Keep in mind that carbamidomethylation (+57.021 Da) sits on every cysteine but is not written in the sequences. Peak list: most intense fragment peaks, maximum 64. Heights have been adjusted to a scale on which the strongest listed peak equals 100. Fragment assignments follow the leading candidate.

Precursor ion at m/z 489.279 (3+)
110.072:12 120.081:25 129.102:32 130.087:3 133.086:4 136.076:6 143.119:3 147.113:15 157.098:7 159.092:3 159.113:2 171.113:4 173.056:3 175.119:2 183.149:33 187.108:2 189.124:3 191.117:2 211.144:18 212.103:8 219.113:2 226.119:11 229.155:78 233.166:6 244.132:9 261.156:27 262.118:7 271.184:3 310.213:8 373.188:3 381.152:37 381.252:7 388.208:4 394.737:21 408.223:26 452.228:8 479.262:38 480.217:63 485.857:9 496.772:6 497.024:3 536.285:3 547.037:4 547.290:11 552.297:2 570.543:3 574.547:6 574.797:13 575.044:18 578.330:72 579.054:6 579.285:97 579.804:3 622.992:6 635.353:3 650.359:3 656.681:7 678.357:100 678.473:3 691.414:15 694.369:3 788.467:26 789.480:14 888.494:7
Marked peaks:
- H immonium, 110.072
- F immonium, 120.081
- y1-H2O, 129.102
- y1-NH3, 130.087
- internal-VA-CO, 143.119
- y1, 147.113
- internal-VA, 171.113
- internal-PI-CO, 183.149
- internal-AF-CO, 191.117
- internal-PI, 211.144
- internal-AF, 219.113
- y2-NH3, 244.132
- y2, 261.156
- internal-FN, 262.118
- internal-VPI, 310.213
- b3, 381.152
- internal-PIVA, 381.252
- b7^2+, 388.208
- y7^2+, 394.737
- y3, 408.223
- a4, 452.228
- y4, 479.262
- b4, 480.217
- y5, 578.330
- b5, 579.285
- a6, 650.359
- b6, 678.357
- y6, 691.414
- y7, 788.467
- b8, 888.494
Peptide: (carb)-AEHVVVPIVAFNK
Probability correct: 99%
Alternative assignments: none
Chemical formula: C68H108N18O18
Monoisotopic mass: 1464.8089 Da
Intensity explained: 73%
Cleavages seen: 10 of 12
Organism: Homo sapiens
Residues whose order the peaks leave open: A1-H3

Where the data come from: Taxon: Homo sapiens. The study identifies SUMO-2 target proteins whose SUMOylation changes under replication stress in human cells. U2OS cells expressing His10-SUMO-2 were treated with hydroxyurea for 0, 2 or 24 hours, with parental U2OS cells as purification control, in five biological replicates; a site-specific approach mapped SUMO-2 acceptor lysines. Sample conditions: strain: U2OS; treatment: untreated; time: 0 h; extract: His10-SUMO-2 conjugate purification (denaturing). The proteins were cleaved with trypsin. Ion dissociation was performed by HCD.